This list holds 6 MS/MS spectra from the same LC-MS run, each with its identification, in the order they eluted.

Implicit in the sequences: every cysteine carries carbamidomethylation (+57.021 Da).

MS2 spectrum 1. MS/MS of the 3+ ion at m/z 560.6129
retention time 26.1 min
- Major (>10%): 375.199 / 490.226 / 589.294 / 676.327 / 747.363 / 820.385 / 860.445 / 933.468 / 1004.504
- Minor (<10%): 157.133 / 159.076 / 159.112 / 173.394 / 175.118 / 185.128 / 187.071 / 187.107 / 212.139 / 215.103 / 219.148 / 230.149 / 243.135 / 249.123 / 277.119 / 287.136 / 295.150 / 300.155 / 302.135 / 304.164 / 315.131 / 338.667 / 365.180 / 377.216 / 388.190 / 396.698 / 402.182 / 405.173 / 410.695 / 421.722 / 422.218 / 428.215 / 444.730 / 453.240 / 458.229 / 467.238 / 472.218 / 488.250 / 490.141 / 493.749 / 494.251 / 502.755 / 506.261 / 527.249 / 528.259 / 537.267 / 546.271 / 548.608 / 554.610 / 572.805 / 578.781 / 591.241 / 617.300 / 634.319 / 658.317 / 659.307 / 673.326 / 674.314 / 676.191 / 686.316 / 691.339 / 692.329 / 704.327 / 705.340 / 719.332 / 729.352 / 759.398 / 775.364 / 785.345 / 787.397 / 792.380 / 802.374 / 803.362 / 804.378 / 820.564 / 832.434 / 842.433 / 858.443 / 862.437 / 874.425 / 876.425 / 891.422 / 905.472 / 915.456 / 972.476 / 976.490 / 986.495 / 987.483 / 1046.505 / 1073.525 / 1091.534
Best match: TKFEQGELASVDAER
Probability: 0.99
Could also be: none in contention
Calculated monoisotopic mass: 1678.8162 Da | Protein's organism: Ferrimicrobium acidiphilum | Observed mass: 1678.817 Da | Residues whose order the peaks leave open: T1-K2
Ions assigned: internal LA-CO = 157.133, internal AS = 159.076, internal SV-CO = 159.112, y1 = 175.118, internal LA = 185.128, internal GE = 187.071, internal SV = 187.107, b2-H2O = 212.139, internal VD = 215.103, b2 = 230.149, internal EL = 243.135, internal FE-CO = 249.123, internal FE = 277.119, y2-NH3 = 287.136, y5(2+) = 295.150, internal GEL = 300.155, internal SVD = 302.135, y2 = 304.164, internal EQG = 315.131, y6(2+) = 338.667, y7-H2O(2+) = 365.180, y3 = 375.199, b3 = 377.216, b7-NH3(2+) = 402.182, b7(2+) = 410.695, y8-H2O(2+) = 421.722, y8-NH3(2+) = 422.218, internal QGEL = 428.215, b8-H2O(2+) = 458.229, b8(2+) = 467.238, y4-H2O = 472.218, b4-H2O = 488.250, y4 = 490.226, b9-H2O(2+) = 493.749, b9-H2O(2+) M+1 = 494.251, b9(2+) = 502.755, b4 = 506.261, b10-H2O(2+) = 537.267, b10(2+) = 546.271, precursor-H2O(3+) = 554.610, y11-H2O(2+) = 578.781, y5 = 589.294, b5-NH3 = 617.300, b5 = 634.319, y6-H2O = 658.317, y6-NH3 = 659.307, b6-H2O = 673.326, b6-NH3 = 674.314, y6 = 676.327, b6 = 691.339, y7-H2O = 729.352, y7 = 747.363, b7-H2O = 802.374, b7-NH3 = 803.362, b7 = 820.385, y8-H2O = 842.433, y8 = 860.445, a8 = 905.472, b8-H2O = 915.456, b8 = 933.468, b9-H2O = 986.495, b9-NH3 = 987.483, b9 = 1004.504, y10 = 1046.505, b10-H2O = 1073.525, b10 = 1091.534

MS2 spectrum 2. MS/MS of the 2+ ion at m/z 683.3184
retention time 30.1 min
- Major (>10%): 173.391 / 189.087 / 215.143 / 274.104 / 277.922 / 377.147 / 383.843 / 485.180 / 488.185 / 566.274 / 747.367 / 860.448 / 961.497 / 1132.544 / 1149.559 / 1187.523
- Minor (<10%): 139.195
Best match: SEGMTLGDTIADR
Probability: 0.90
Could also be: none in contention
Calculated monoisotopic mass: 1364.6242 Da | Protein's organism: Ferrimicrobium acidiphilum | Observed mass: 1364.622 Da | Residues whose order the peaks leave open: S1-E2, G7-R13
Ions assigned: a2 = 189.087, b3 = 274.104, b5-H2O = 488.185, y11-H2O(2+) = 566.274, y7 = 747.367, y8 = 860.448, y9 = 961.497, y11 = 1149.559

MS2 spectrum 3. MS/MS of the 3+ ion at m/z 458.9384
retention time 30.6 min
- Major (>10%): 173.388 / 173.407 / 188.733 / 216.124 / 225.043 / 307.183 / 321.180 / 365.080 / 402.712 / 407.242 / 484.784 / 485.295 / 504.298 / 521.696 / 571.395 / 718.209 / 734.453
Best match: HGVLPHYLLVAR
Probability: 0.90
Could also be: none in contention
Calculated monoisotopic mass: 1373.7932 Da | Protein's organism: Ferrimicrobium acidiphilum | Observed mass: 1373.793 Da | Residues whose order the peaks leave open: H1-L4, L8-R12
Ions assigned: b6(2+) = 321.180, b7(2+) = 402.712, b4 = 407.242, y8(2+) = 484.784, b5 = 504.298, y5 = 571.395, y6 = 734.453

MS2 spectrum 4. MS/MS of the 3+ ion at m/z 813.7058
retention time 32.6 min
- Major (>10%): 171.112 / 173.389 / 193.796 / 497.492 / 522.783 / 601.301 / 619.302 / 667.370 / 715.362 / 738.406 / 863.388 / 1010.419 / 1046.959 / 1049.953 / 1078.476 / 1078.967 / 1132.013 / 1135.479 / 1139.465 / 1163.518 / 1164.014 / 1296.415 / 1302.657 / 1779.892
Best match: IGLGDAM[Oxidation]REIEVEM[Oxidation]DEGTDQAK
Probability: 0.90
Could also be: none in contention
Calculated monoisotopic mass: 2438.0941 Da | Protein's organism: Ferrimicrobium acidiphilum | Observed mass: 2438.096 Da | Residues whose order the peaks leave open: D5-E11, D15-E16, G17-K22
Ions assigned: b2 = 171.112, b11(2+) = 601.301, y6 = 619.302, b13(2+) = 715.362, y8 = 863.388, y9 = 1010.419, y18(2+) = 1049.953, y19(2+) = 1078.476, y10 = 1139.465, y21(2+) = 1163.518, y21(2+) M+1 = 1164.014

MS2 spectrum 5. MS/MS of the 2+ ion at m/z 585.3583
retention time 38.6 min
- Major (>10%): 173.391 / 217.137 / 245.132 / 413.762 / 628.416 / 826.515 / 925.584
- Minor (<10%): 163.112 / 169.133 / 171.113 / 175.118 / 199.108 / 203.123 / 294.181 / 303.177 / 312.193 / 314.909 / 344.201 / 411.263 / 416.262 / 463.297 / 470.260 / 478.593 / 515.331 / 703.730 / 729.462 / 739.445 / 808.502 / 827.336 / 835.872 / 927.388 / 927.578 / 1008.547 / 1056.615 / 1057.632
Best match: IMVPTLVIGAR
Probability: 0.99
Could also be: none in contention
Calculated monoisotopic mass: 1168.7002 Da | Protein's organism: Ferrimicrobium acidiphilum | Observed mass: 1168.702 Da | Residues whose order the peaks leave open: I1-M2, G9-A10
Ions assigned: internal IG = 171.113, y1 = 175.118, internal PT = 199.108, a2 = 217.137, b2 = 245.132, internal PTL-H2O = 294.181, y3 = 303.177, internal PTL = 312.193, b3 = 344.201, internal VPTL = 411.263, y8(2+) = 413.762, y4 = 416.262, y9(2+) = 463.297, y5 = 515.331, y6 = 628.416, y7 = 729.462, y8-H2O = 808.502, y8 = 826.515, y9 = 925.584

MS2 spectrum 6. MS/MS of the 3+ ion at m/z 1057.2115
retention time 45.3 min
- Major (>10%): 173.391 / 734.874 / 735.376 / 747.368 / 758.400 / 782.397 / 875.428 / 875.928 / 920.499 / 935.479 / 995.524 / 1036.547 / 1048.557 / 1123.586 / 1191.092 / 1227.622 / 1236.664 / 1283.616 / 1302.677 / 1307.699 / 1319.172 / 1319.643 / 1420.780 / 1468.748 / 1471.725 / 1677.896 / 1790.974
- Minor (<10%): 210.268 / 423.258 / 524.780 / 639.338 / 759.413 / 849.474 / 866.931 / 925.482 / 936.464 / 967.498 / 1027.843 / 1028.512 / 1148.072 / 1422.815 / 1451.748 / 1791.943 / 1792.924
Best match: ILM[Oxidation]HQPLAQMQGQAADIAIQAEQIMYLK
Probability: 0.90
Could also be: none in contention
Calculated monoisotopic mass: 3168.6134 Da | Protein's organism: Ferrimicrobium acidiphilum | Observed mass: 3168.613 Da | Residues whose order the peaks leave open: I1-Q5, P6-L7, M10-Q13, A15-D16, A21-M25, Y26-K28
Ions assigned: y3 = 423.258, b9(2+) = 524.780, b5 = 639.338, y13-H2O(2+) = 759.413, b14(2+) = 782.397, b7 = 849.474, b16(2+) = 875.428, b16(2+) M+1 = 875.928, b8 = 920.499, b18(2+) = 967.498, y8 = 995.524, b9 = 1048.557, y9 = 1123.586, y10 = 1236.664, y11 = 1307.699, y12 = 1420.780, y15 = 1677.896

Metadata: Sampled organism(s): Ferrimicrobium acidiphilum DSM 19497. Recorded for this sample: run type: fraction series; strain: DSM 19497; material: cells; fraction: basic reverse phase fraction 04. Protein cleavage by trypsin. Measured on Orbitrap Fusion (HCD).